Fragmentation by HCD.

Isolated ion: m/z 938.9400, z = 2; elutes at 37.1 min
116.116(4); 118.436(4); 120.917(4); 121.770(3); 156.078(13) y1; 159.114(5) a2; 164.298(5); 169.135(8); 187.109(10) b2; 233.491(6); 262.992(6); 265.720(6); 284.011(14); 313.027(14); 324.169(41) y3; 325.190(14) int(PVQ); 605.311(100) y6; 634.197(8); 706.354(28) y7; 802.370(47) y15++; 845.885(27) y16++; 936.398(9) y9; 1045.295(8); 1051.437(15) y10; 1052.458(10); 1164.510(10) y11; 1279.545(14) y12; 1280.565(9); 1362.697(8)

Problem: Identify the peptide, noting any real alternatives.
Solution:
1) SVSPVQDLDDDTPPSPAH	99%

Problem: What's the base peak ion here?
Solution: m/z 605.311 is identified as y6, representing the last 6 residues (PPSPAH), charge 1+.